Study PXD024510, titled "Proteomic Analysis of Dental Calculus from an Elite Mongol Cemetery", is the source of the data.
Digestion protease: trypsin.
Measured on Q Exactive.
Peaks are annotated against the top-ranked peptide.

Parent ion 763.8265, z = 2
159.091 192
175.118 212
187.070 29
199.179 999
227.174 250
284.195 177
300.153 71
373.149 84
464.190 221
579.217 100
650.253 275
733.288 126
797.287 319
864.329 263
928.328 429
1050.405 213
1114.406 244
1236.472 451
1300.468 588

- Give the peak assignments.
    175.12 y1
  464.19 y3
  579.22 y4
  650.25 y5
  797.29 y6
  928.33 y7
  1114.41 y8
  1300.47 y10
  227.17 b2
  284.20 b3
  733.29 y6-CH4SO
  864.33 y7-CH4SO
  1050.41 y8-CH4SO
  1236.47 y10-CH4SO
  199.18 a2
  187.07 int. GE
  300.15 int. IGE
  373.15 int. GEW
  159.09 imm(W)

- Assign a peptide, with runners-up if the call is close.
  LIGEWMM[Oxidation]ADC[Carbamidomethyl]ER
Match confidence: near certain, 98%
Other possibilities: none in contention

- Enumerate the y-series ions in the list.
  y1, y3, y4, y5, y6, y7, y8 and y10.